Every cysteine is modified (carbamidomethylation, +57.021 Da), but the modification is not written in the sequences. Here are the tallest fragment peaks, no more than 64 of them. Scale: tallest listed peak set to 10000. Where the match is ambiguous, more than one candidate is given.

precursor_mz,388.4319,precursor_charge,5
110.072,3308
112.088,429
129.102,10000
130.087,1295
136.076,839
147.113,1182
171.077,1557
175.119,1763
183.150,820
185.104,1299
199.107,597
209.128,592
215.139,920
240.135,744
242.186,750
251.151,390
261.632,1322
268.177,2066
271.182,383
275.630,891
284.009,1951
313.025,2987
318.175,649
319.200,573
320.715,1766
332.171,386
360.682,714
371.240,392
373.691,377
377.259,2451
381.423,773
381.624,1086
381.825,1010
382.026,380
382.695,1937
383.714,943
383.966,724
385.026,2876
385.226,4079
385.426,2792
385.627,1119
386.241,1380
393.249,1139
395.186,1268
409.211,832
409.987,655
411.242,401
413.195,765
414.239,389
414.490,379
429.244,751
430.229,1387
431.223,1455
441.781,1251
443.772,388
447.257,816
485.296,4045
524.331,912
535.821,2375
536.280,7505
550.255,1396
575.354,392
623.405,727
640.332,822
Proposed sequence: KRPETQKTSEIVLRPR
Estimated confidence: 0.90
Modified residues: none | Calculated monoisotopic mass: 1937.1170 Da | Share of listed intensity explained: 32% | From protein: DNA damage-binding protein 2 (DDB2, Q92466) | Residues: 5-20 | Species: Homo sapiens | Stretches of unproven order: K1-K7, L13-P15
Annotated peaks:
110.072,3308 "unassigned"
112.088,429 "imm(R-NH3)"
129.102,10000 "unassigned"
130.087,1295 "unassigned"
136.076,839 "unassigned"
147.113,1182 "unassigned"
171.077,1557 "unassigned"
175.119,1763 "y1"
183.150,820 "unassigned"
185.104,1299 "unassigned"
199.107,597 "unassigned"
209.128,592 "unassigned"
215.139,920 "unassigned"
240.135,744 "unassigned"
242.186,750 "unassigned"
251.151,390 "unassigned"
261.632,1322 "unassigned"
268.177,2066 "b2-NH3"
271.182,383 "y4++"
275.630,891 "unassigned"
284.009,1951 "unassigned"
313.025,2987 "unassigned"
318.175,649 "unassigned"
319.200,573 "unassigned"
320.715,1766 "y5++"
332.171,386 "unassigned"
360.682,714 "unassigned"
371.240,392 "unassigned"
373.691,377 "unassigned"
377.259,2451 "y6++"
381.423,773 "unassigned"
381.624,1086 "unassigned"
381.825,1010 "unassigned"
382.026,380 "unassigned"
382.695,1937 "unassigned"
383.714,943 "unassigned"
383.966,724 "unassigned"
385.026,2876 "parent-NH3^5"
385.226,4079 "parent-NH3^5 isotope"
385.426,2792 "parent-NH3^5 2nd isotope"
385.627,1119 "parent-NH3^5 3rd isotope"
386.241,1380 "unassigned"
393.249,1139 "unassigned"
395.186,1268 "unassigned"
409.211,832 "unassigned"
409.987,655 "unassigned"
411.242,401 "y3-NH3"
413.195,765 "unassigned"
414.239,389 "unassigned"
414.490,379 "unassigned"
429.244,751 "unassigned"
430.229,1387 "unassigned"
431.223,1455 "unassigned"
441.781,1251 "y7++"
443.772,388 "unassigned"
447.257,816 "unassigned"
485.296,4045 "y8++"
524.331,912 "y4-NH3"
535.821,2375 "y9++"
536.280,7505 "unassigned"
550.255,1396 "unassigned"
575.354,392 "unassigned"
623.405,727 "y5-NH3"
640.332,822 "unassigned"

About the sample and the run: Biological source: Homo sapiens. Protease used: trypsin. The experiment used HCD for fragmentation.